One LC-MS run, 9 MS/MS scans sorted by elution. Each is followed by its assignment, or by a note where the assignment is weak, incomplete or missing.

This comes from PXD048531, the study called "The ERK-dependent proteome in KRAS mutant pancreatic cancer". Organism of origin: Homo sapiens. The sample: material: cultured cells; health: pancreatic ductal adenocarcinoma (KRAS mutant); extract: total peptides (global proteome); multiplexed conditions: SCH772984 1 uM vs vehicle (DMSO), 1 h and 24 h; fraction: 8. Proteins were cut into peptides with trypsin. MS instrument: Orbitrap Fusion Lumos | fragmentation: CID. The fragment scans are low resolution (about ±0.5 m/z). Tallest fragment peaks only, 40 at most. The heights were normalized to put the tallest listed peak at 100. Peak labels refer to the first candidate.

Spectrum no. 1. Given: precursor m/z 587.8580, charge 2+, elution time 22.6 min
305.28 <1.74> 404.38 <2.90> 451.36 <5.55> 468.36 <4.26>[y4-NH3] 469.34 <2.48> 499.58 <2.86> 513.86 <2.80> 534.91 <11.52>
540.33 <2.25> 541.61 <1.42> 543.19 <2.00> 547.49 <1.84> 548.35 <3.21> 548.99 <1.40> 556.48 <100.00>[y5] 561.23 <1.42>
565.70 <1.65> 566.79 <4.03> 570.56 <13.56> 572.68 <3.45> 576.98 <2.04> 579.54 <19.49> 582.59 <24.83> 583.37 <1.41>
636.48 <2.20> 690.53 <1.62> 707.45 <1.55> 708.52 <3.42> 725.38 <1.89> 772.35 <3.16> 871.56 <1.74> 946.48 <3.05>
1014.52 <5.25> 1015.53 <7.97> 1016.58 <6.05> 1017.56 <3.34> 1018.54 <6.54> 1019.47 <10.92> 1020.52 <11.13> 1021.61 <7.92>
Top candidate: [TMTpro]-TGRAPRGR (80%)

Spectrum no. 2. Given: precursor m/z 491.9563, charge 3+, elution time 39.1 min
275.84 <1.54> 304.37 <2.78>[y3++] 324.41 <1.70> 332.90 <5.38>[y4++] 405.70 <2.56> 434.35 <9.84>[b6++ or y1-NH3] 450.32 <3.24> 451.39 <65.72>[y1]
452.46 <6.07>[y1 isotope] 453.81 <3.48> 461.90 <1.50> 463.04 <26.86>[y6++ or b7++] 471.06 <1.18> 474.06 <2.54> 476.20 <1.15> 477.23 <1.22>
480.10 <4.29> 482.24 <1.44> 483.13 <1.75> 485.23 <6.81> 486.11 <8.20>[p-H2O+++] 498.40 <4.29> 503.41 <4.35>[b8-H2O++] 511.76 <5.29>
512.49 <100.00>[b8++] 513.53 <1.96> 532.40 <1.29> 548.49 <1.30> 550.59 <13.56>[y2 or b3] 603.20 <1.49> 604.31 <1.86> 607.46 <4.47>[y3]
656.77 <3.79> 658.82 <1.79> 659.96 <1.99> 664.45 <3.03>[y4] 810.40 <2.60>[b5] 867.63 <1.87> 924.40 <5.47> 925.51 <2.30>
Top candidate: [TMTpro]-GSTPYGGVK[TMTpro] (99%)

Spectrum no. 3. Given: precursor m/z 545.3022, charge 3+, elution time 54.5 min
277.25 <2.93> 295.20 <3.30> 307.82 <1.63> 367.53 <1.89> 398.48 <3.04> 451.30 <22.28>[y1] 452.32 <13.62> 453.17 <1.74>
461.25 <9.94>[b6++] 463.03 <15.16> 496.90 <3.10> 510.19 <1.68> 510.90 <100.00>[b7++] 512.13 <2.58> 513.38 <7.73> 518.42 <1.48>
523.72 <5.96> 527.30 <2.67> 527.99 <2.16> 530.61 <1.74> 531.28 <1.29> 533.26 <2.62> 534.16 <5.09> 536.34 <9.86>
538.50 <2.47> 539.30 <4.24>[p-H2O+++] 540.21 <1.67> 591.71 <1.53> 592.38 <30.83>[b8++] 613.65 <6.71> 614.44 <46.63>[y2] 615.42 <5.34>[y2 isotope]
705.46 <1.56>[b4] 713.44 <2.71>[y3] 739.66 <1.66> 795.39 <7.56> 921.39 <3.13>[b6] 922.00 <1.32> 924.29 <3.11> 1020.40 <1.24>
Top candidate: [TMTpro]-DDVASEVYK[TMTpro] (99%)

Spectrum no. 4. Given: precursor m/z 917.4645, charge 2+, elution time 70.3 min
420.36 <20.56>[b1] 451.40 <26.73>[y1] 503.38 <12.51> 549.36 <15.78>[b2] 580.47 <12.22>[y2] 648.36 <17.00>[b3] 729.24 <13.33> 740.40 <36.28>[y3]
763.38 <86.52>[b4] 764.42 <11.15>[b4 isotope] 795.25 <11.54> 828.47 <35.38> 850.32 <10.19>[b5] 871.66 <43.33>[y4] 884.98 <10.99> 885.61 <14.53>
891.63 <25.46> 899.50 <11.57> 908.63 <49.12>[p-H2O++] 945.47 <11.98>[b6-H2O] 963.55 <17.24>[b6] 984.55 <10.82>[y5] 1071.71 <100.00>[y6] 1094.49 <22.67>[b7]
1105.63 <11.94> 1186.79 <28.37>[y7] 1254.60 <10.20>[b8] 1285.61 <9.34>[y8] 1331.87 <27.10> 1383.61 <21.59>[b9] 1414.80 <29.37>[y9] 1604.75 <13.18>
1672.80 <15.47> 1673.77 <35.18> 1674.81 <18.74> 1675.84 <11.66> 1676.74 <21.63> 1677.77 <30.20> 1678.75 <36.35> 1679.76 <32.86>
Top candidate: [TMTpro]-DEVDSLMC[Carbamidomethyl]EK[TMTpro] (99%)

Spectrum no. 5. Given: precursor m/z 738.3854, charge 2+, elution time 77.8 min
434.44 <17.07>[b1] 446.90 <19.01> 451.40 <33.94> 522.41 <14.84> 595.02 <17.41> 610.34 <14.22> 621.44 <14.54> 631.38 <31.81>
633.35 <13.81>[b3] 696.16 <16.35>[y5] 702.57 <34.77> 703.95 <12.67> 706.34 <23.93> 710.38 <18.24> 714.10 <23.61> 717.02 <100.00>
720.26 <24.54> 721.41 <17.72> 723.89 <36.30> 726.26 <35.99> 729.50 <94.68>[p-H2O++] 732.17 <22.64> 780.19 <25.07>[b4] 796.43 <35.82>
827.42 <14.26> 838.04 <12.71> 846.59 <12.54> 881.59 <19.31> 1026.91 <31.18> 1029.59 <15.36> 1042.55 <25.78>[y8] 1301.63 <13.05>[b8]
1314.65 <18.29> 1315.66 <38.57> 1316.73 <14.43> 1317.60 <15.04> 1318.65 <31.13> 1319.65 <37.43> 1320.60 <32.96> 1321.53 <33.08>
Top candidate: [TMTpro]-EQAFYNMLR (90%)

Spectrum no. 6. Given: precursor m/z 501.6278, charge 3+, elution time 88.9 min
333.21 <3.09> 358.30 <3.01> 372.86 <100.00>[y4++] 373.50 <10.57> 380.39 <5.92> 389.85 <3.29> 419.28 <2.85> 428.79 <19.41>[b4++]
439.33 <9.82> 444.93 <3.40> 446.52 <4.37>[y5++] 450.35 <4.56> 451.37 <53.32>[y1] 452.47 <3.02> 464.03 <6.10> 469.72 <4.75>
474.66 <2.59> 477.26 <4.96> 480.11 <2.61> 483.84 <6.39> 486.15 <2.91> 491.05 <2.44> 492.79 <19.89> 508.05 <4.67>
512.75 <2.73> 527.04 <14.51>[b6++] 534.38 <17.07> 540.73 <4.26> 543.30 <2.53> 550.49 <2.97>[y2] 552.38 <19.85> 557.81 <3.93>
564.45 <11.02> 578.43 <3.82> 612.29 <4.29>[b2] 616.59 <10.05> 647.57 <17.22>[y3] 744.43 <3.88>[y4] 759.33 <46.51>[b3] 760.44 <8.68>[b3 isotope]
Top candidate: [TMTpro]-FC[Carbamidomethyl]FPPVK[TMTpro] (99%)

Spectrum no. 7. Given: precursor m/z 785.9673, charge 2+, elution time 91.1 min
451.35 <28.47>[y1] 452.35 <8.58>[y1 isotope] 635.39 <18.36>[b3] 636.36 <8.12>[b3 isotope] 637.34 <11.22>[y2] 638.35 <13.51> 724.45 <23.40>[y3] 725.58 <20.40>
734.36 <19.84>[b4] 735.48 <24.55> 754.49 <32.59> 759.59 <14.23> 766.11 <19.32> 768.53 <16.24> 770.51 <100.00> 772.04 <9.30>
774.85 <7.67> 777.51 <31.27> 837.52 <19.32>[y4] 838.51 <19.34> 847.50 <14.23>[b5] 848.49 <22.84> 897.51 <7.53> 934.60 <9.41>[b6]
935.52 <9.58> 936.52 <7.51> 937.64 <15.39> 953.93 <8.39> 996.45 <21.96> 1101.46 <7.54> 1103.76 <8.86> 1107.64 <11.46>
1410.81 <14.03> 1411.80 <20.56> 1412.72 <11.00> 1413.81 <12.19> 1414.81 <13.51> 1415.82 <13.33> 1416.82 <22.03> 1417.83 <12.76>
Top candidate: [TMTpro]-C[Carbamidomethyl]GLVLSWK[TMTpro] (99%)

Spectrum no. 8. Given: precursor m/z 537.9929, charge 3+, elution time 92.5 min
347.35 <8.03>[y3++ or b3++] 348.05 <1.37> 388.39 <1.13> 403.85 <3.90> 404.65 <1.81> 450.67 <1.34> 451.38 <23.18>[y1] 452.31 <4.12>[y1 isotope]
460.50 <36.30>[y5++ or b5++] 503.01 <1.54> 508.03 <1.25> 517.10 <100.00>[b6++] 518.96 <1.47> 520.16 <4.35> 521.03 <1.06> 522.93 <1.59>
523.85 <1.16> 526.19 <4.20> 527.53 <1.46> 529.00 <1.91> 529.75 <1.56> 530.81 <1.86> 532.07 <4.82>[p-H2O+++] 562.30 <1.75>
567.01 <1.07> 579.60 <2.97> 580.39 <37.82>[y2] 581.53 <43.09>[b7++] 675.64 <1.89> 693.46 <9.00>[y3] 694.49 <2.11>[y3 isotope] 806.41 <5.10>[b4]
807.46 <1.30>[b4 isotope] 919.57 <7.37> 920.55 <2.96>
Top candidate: [TMTpro]-C[Carbamidomethyl]IDILIEK[TMTpro] (80%)

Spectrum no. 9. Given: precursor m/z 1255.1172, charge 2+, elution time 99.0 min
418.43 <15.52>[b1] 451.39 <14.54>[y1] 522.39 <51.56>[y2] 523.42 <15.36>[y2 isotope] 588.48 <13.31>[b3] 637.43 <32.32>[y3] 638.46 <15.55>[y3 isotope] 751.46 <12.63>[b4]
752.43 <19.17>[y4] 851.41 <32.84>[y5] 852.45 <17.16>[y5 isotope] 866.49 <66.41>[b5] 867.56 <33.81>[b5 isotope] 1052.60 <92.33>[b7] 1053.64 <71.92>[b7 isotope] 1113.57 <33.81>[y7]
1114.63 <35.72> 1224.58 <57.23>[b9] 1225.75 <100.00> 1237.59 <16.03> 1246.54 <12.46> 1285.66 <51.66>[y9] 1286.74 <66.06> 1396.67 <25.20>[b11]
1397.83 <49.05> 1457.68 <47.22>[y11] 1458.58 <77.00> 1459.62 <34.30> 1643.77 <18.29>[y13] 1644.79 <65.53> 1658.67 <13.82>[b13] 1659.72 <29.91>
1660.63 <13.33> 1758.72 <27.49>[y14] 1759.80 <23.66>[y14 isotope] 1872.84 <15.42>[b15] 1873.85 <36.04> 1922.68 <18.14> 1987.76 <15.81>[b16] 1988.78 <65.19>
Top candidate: [TMTpro]-LGIYDADGDGDFDVDDAK[TMTpro] (99%)